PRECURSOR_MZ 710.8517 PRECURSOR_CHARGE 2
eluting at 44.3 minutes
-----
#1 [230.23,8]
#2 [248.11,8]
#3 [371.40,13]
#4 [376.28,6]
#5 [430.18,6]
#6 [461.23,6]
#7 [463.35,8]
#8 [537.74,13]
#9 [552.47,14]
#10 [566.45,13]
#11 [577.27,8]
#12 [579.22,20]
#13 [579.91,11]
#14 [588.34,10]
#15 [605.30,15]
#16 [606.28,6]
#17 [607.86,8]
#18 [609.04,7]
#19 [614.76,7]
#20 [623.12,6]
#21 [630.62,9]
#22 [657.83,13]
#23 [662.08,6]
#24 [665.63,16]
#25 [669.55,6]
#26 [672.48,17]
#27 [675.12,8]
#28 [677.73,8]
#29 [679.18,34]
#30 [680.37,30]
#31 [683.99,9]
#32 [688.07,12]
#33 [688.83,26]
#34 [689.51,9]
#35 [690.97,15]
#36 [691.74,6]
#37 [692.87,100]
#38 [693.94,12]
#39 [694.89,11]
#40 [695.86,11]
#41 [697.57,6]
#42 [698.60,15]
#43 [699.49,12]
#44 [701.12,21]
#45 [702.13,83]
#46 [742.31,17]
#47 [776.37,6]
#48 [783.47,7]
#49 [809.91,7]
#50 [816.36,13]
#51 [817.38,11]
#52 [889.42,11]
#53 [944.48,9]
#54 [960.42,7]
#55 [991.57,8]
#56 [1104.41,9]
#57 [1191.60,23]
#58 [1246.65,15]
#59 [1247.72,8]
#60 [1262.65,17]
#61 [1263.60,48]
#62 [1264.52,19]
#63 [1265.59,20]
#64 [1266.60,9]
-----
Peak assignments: 461.23 = y4, 537.74 = b8^2, 577.27 = a4, 605.30 = b4, 606.28 = b4 isotope, 679.18 = y6, 702.13 = precursor-H2O^2, 742.31 = b5, 816.36 = y7, 889.42 = b6, 944.48 = y9, 960.42 = b7, 1104.41 = y10, 1246.65 = b10, 1247.72 = b10 isotope
Match: [TMT6plex]-SC[Carbamidomethyl]GAHFANTAR [secure]
Modifications: a TMT 6/10/11-plex tag on the N-terminus and carbamidomethylation on C2; Chemical formula: C56[13C]4H94N19[15N]O18S; Calculated mass: 1419.6880 Da; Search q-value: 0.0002; From protein: E3 ubiquitin-protein ligase rififylin (RFFL, Q8WZ73); Protein's organism: Homo sapiens; Observed mass: 1419.689 Da

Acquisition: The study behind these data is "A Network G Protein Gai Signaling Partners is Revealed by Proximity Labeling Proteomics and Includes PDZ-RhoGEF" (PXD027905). Species: Homo sapiens. The proteins had been digested by trypsin. Instrument: Orbitrap Fusion (fragmentation by CID). MS2 resolution: low (0.5 m/z tolerance).